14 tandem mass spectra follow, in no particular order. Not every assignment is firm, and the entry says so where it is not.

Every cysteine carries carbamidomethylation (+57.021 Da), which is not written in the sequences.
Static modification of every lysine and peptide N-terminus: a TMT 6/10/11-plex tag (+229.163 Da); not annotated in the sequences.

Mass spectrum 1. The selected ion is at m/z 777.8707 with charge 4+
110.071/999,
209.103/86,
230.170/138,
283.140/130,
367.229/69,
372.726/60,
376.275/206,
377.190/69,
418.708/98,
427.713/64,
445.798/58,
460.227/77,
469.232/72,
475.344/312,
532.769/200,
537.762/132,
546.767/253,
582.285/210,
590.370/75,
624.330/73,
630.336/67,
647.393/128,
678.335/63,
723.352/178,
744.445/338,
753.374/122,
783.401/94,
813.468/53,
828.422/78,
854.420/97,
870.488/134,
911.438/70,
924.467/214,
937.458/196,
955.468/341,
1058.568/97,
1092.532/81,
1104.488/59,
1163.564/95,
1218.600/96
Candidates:
#1 HQEETTHAPGQPLHCSTGS[Phospho]PGDVK [0.98]
Annotated peaks: 110.071 is immonium H; 955.468 is b6; 744.445 is y5; 475.344 is y2; 546.767 is b7^2; 924.467 is y16-H3PO4^2; 582.285 is b8^2; 376.275 is y1; 937.458 is b6-H2O; 723.352 is b11^2; 230.170 is intact tag; 870.488 is y7-H3PO4; 537.762 is b7-H2O^2; 283.140 is internal PGQ; 647.393 is y4; 753.374 is b4; 418.708 is b5-H2O^2; 854.420 is b5; 1058.568 is y9-H3PO4; 1218.600 is y10-H3PO4; 1163.564 is b8; 783.401 is y13-H3PO4^2; 209.103 is internal HA; 1092.532 is b7; 828.422 is b13^2; 590.370 is y3; 624.330 is b3; 469.232 is b6-H2O^2; 911.438 is y6; 377.190 is b4^2; 367.229 is b1; 630.336 is internal PGQPLH; 427.713 is b5^2; 678.335 is y11-H3PO4^2; 372.726 is y5^2; 813.468 is y6-H3PO4

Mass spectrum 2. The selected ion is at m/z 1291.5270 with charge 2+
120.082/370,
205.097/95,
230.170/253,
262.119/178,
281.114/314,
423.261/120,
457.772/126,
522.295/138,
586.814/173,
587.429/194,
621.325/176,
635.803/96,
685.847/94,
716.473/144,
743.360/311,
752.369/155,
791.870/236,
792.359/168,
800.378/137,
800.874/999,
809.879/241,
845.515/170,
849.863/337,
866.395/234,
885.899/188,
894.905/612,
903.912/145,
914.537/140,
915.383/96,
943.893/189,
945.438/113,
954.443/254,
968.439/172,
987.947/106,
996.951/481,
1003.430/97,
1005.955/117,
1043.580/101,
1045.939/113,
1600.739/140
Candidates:
#1 KEES[Phospho]EESEDDTS[Phospho]FGLFD [0.65]
#2 KEES[Phospho]EESEDDT[Phospho]SFGLFD [0.25]
#3 KEES[Phospho]EES[Phospho]EDDTSFGLFD [0.10]
Localization is not certain.
Annotated peaks for the leading candidate: 120.082 is immonium F; 849.863 is b10-H2O^2; 281.114 is y2; 230.170 is intact tag; 809.879 is b10-H3PO4^2; 587.429 is b1; 943.893 is b12-H3PO4^2; 845.515 is b3; 792.359 is b9-H2O^2; 752.369 is b9-H3PO4^2; 716.473 is b2; 914.537 is b4-H3PO4; 1045.939 is b14-H3PO4^2; 1043.580 is b5-H3PO4

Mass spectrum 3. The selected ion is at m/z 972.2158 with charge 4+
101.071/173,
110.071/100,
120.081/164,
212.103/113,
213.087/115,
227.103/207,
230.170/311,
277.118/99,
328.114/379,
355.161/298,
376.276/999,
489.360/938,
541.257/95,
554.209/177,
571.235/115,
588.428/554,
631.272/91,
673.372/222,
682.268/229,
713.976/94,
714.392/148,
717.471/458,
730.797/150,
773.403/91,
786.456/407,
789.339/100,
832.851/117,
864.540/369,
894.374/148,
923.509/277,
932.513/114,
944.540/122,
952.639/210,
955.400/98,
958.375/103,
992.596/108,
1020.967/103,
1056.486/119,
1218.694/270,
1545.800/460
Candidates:
#1 RCS[Phospho]VTS[Phospho]VESTVSSGTQTAIPDDPEQFEVIK [0.30]
#2 RCS[Phospho]VT[Phospho]SVESTVSSGTQTAIPDDPEQFEVIK [0.10]
#3 RCSVT[Phospho]S[Phospho]VESTVSSGTQTAIPDDPEQFEVIK [0.05]
Localization is not certain.
Annotated peaks for the leading candidate: 376.276 is y1; 489.360 is y2; 588.428 is y3; 1545.800 is y11; 717.471 is y4; 328.114 is internal PDD; 864.540 is y5; 230.170 is intact tag; 355.161 is internal PEQ; 1218.694 is y8; 682.268 is internal PDDPEQ; 227.103 is internal PE; 554.209 is internal PDDPE; 101.071 is immonium Q; 120.081 is immonium F; 714.392 is b4-H3PO4; 832.851 is b12-H2O^2; 213.087 is internal PD; 992.596 is y6; 789.339 is b11-H2O^2; 277.118 is internal FE; 955.400 is b15-H2O^2; 541.257 is b7-H3PO4^2; 773.403 is y11^2; 631.272 is internal PEQFE

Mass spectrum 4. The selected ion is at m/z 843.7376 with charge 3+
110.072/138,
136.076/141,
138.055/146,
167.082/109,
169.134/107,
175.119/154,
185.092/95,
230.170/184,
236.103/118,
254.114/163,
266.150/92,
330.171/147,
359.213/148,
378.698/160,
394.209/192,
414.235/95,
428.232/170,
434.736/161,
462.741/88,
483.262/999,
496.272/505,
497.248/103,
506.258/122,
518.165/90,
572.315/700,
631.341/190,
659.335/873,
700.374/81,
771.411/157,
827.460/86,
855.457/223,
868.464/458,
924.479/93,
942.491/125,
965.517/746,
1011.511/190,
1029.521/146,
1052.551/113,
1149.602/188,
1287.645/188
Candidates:
#1 EHYPVSSPSS[Phospho]PSPPAQPGGVSR [0.65]
#2 EHYPVSS[Phospho]PSSPSPPAQPGGVSR [0.15]
#3 EHYPVSSPS[Phospho]SPSPPAQPGGVSR [0.15]
Localization is not certain.
Annotated peaks for the leading candidate: 483.262 is y10^2; 659.335 is b3; 965.517 is y10; 572.315 is y6; 496.272 is b2; 868.464 is y9; 855.457 is b5; 394.209 is internal PPAQ; 631.341 is a3; 1011.511 is b7-H2O; 1149.602 is y12; 230.170 is intact tag; 428.232 is b5^2; 434.736 is y9^2; 378.698 is b4^2; 771.411 is y8; 175.119 is y1; 359.213 is b1; 330.171 is b3^2; 1029.521 is b7; 136.076 is immonium Y; 110.072 is immonium H; 942.491 is b6; 506.258 is b7-H2O^2; 1052.551 is y11; 167.082 is internal SP-H2O; 497.248 is internal HYPV; 185.092 is internal SP; 924.479 is b6-H2O; 266.150 is internal PPA; 462.741 is b6-H2O^2; 827.460 is a5; 700.374 is y7

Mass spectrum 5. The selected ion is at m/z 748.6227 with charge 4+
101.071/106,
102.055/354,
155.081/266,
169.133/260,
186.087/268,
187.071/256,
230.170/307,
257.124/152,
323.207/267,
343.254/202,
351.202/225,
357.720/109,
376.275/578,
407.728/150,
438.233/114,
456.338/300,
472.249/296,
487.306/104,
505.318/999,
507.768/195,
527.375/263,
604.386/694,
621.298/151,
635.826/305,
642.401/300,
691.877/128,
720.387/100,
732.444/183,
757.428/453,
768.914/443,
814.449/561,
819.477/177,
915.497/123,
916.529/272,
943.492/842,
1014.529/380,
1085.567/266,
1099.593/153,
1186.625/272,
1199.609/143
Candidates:
#1 IIADDGEAANASPGPVSGGS[Phospho]PSQVEK [0.95]
Annotated peaks: 505.318 is y2; 943.492 is b7; 604.386 is y3; 376.275 is y1; 814.449 is b6; 757.428 is b5; 768.914 is y14-H3PO4^2; 1014.529 is b8; 102.055 is immonium E; 230.170 is intact tag; 456.338 is b2; 642.401 is b4; 1186.625 is y10-H3PO4; 916.529 is y6; 186.087 is internal AN; 155.081 is internal PG; 1085.567 is b9; 527.375 is b3; 187.071 is internal AD; 351.202 is internal PGPV; 343.254 is b1; 732.444 is y4; 819.477 is y5; 1099.593 is y9-H3PO4; 257.124 is internal AAN; 1199.609 is b10; 691.877 is y12-H3PO4^2; 915.497 is a7; 438.233 is internal PGPVS; 357.720 is y4-H2O^2; 101.071 is immonium Q; 487.306 is y2-H2O; 720.387 is y13-H3PO4^2

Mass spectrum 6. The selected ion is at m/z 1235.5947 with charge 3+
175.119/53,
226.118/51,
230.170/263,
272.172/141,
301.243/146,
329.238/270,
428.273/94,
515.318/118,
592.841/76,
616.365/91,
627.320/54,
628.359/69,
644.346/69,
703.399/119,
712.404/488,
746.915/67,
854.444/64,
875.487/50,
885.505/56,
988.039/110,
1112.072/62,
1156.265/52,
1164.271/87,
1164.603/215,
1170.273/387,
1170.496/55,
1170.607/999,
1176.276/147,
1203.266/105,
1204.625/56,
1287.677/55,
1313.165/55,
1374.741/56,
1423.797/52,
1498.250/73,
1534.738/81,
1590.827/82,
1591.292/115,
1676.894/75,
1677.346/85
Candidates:
#1 VWTSLS[Phospho]SESVSCPQGSLS[Phospho]PAASLIQVSERPR [0.60]
#2 VWTSLSS[Phospho]ESVSCPQGSLS[Phospho]PAASLIQVSERPR [0.25]
#3 VWTSLSSES[Phospho]VSCPQGSLS[Phospho]PAASLIQVSERPR [0.05]
Localization is not certain.
Annotated peaks for the leading candidate: 712.404 is y13^2; 329.238 is b1; 230.170 is intact tag; 301.243 is a1; 272.172 is y2; 703.399 is b4; 515.318 is b2; 988.039 is y19-H3PO4^2; 428.273 is y3; 616.365 is b3; 1534.738 is b12-H3PO4; 592.841 is y10^2; 628.359 is y11^2; 644.346 is y5; 746.915 is y14-H3PO4^2; 854.444 is y7-NH3; 1204.625 is y23-H3PO4^2; 885.505 is b6-H3PO4; 1287.677 is b10-H3PO4; 627.320 is y5-NH3; 175.119 is y1; 1423.797 is y13; 226.118 is internal PQ; 875.487 is y17-H3PO4^2

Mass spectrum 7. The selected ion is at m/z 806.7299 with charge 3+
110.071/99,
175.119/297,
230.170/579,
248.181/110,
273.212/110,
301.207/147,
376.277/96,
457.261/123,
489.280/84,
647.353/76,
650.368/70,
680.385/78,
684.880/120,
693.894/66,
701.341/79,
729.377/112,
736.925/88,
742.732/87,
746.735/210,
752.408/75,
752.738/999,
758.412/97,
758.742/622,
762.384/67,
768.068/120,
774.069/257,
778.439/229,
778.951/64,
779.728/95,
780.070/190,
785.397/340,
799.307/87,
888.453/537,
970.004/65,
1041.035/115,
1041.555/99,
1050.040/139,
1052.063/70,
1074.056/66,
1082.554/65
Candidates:
#1 ASS[Phospho]EDM[Oxidation]LNKPGSASSGVAR [0.65]
#2 AS[Phospho]SEDM[Oxidation]LNKPGSASSGVAR [0.30]
Localization is not certain.
Annotated peaks for the leading candidate: 230.170 is intact tag; 888.453 is y10; 785.397 is p-CH4SO^3; 175.119 is y1; 774.069 is p-H3PO4^3; 301.207 is b1; 457.261 is b3-H3PO4; 273.212 is a1; 736.925 is y13^2; 799.307 is b5; 489.280 is y5; 701.341 is b5-H3PO4; 680.385 is y12^2; 647.353 is y7

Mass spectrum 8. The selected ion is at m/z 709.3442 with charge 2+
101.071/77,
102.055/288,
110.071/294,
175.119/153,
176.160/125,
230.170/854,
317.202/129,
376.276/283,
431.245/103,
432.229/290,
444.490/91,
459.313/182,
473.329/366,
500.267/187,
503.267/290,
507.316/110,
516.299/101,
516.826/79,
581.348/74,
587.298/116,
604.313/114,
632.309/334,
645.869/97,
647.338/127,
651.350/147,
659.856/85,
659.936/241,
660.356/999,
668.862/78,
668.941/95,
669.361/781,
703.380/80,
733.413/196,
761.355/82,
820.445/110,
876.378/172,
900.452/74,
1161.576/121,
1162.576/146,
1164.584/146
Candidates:
#1 SNS[Phospho]SPEMK [0.95]
Annotated peaks: 660.356 is p-H3PO4^2; 230.170 is intact tag; 102.055 is immonium E; 376.276 is y1; 733.413 is y4; 500.267 is b3-H3PO4; 317.202 is b1; 587.298 is b4-H3PO4; 507.316 is y2; 820.445 is y5; 431.245 is b2

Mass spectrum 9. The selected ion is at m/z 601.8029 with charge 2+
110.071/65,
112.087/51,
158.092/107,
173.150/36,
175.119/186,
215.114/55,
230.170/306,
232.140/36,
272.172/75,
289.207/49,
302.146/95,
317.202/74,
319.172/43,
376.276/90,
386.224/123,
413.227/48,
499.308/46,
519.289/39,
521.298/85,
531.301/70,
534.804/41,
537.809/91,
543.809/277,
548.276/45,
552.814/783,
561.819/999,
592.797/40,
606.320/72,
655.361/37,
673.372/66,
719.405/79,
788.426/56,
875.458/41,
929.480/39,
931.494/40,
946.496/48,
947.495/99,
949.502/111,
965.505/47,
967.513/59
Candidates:
#1 SS[Phospho]ISSISGR [0.99]
Annotated peaks: 552.814 is p-H3PO4^2; 230.170 is intact tag; 175.119 is y1; 386.224 is b2-H3PO4; 158.092 is y1-NH3; 302.146 is y3-NH3; 719.405 is y7; 317.202 is b1; 606.320 is y6; 673.372 is b5-H3PO4; 788.426 is y8-H3PO4; 215.114 is y2-NH3; 112.087 is immonium R-NH3; 289.207 is a1; 499.308 is b3-H3PO4; 319.172 is y3; 592.797 is p-H2O^2; 519.289 is y5; 232.140 is y2

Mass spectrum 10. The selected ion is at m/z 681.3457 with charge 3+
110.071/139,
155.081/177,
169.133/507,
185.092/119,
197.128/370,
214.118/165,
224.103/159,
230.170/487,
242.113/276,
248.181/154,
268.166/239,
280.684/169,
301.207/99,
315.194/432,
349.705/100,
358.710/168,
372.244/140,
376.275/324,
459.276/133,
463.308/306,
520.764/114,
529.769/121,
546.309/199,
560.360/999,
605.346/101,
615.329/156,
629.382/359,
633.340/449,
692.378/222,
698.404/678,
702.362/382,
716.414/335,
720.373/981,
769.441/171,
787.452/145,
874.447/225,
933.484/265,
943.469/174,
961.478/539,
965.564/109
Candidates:
#1 AASSSSPGSPVASS[Phospho]PSK [0.95]
Annotated peaks: 560.360 is y3; 720.373 is b6; 961.478 is b9; 169.133 is internal PV-CO; 230.170 is intact tag; 633.340 is b5; 315.194 is y4-H3PO4^2; 702.362 is b6-H2O; 197.128 is internal PV; 629.382 is y4-H3PO4; 716.414 is y5-H3PO4; 376.275 is y1; 463.308 is y2; 242.113 is internal SPG; 933.484 is a9; 268.166 is internal PVA; 874.447 is b8; 692.378 is a6; 546.309 is b4; 155.081 is internal PG; 943.469 is b9-H2O; 280.684 is y3^2; 358.710 is y5-H3PO4^2; 224.103 is internal SPG-H2O; 615.329 is b5-H2O; 787.452 is y6-H3PO4; 372.244 is b2; 459.276 is b3; 185.092 is internal SP; 605.346 is a5; 301.207 is b1

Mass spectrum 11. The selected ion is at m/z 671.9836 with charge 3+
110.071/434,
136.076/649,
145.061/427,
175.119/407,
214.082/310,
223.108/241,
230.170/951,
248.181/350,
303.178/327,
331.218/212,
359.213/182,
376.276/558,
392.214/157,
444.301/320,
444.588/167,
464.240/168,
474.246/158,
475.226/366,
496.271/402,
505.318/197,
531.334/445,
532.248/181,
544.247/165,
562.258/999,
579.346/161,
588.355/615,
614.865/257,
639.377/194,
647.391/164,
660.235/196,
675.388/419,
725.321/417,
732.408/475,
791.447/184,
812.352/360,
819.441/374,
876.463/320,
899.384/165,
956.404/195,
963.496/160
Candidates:
#1 EHLGQGS[Phospho]SQEM[Oxidation]EK [0.55]
#2 EHLGQGSS[Phospho]QEM[Oxidation]EK [0.35]
Localization is not certain.
Annotated peaks for the leading candidate: 230.170 is intact tag; 588.355 is y3-CH4SO; 376.276 is y1; 110.071 is immonium H; 496.271 is b2; 331.218 is a1; 505.318 is y2; 359.213 is b1; 544.247 is b8-H2O^2

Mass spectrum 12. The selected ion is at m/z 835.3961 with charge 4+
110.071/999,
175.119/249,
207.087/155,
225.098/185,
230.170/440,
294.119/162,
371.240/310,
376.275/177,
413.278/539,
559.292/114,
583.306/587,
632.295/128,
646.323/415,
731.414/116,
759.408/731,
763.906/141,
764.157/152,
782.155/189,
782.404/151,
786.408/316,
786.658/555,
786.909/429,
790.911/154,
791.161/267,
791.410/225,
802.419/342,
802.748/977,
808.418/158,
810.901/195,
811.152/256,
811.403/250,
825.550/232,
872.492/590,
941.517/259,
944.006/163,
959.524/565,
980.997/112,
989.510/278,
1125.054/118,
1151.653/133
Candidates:
#1 EEASLLSHS[Phospho]PGTSNQNQPCS[Phospho]PKPVR [0.85]
Annotated peaks: 110.071 is immonium H; 759.408 is b5; 872.492 is b6; 583.306 is b9-H3PO4^2; 959.524 is b7; 413.278 is y5^2; 230.170 is intact tag; 646.323 is b4; 371.240 is y3; 989.510 is y16-H3PO4^2; 941.517 is b7-H2O; 811.152 is p-H3PO4^4 13C; 811.403 is b14-H3PO4^2; 175.119 is y1; 825.550 is y5; 810.901 is p-H3PO4^4; 225.098 is internal SH; 207.087 is internal SH-H2O; 1151.653 is y8-H3PO4; 632.295 is b9^2; 731.414 is a5; 559.292 is b3

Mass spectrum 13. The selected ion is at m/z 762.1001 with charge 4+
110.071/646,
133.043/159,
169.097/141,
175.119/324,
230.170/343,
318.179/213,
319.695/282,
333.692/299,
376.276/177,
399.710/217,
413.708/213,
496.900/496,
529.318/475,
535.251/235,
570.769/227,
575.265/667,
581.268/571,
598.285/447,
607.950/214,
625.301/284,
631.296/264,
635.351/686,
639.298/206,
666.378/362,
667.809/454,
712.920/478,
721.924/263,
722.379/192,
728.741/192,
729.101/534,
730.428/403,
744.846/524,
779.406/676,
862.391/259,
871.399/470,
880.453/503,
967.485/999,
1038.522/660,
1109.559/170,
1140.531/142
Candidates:
#1 ELGHCGGEAHGPGPSS[Phospho]PAASTGSPYLSR [0.80]
#2 ELGHCGGEAHGPGPS[Phospho]SPAASTGSPYLSR [0.20]
Localization is not certain.
Annotated peaks for the leading candidate: 967.485 is y9; 635.351 is y5; 779.406 is y7; 1038.522 is y10; 110.071 is immonium H; 744.846 is b13^2; 880.453 is y8; 496.900 is b13^3; 529.318 is b3; 871.399 is b16-H3PO4^2; 667.809 is b11^2; 666.378 is b4; 230.170 is intact tag; 175.119 is y1; 333.692 is b4^2; 535.251 is b8^2; 570.769 is b9^2; 318.179 is y5^2; 413.708 is b5^2; 639.298 is b10^2; 722.379 is y6; 1109.559 is y11; 133.043 is immonium C(cam); 1140.531 is b9; 169.097 is internal PA

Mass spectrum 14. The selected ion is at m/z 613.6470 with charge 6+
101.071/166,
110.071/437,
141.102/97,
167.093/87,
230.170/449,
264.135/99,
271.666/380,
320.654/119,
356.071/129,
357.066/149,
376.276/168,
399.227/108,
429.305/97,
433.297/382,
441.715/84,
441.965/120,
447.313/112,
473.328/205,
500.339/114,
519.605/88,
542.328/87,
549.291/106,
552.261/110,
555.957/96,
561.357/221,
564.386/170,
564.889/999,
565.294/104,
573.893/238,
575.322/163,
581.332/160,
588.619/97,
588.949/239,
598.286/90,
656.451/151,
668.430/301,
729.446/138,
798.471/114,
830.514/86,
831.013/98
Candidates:
#1 RSS[Phospho]PSNRPPDGHGHQPAAAKPPS[Phospho]PAQGK [0.75]
#2 RS[Phospho]SPSNRPPDGHGHQPAAAKPPS[Phospho]PAQGK [0.05]
Localization is not certain.
Annotated peaks for the leading candidate: 230.170 is intact tag; 110.071 is immonium H; 433.297 is y2; 271.666 is b3-H3PO4^2; 668.430 is internal PAAAK; 561.357 is y3; 376.276 is y1; 101.071 is immonium Q; 729.446 is y5; 320.654 is b3^2; 500.339 is internal AAK; 798.471 is y6-H3PO4; 552.261 is b13^3; 542.328 is b3-H3PO4

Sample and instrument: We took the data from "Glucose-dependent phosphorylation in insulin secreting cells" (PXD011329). Material from Rattus norvegicus was analysed. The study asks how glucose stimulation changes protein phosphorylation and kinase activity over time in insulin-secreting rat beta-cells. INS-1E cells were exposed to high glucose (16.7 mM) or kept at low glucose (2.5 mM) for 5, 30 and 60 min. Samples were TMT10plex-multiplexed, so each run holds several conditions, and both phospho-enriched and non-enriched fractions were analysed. Digested with trypsin. Acquisition was done on LTQ Orbitrap Elite.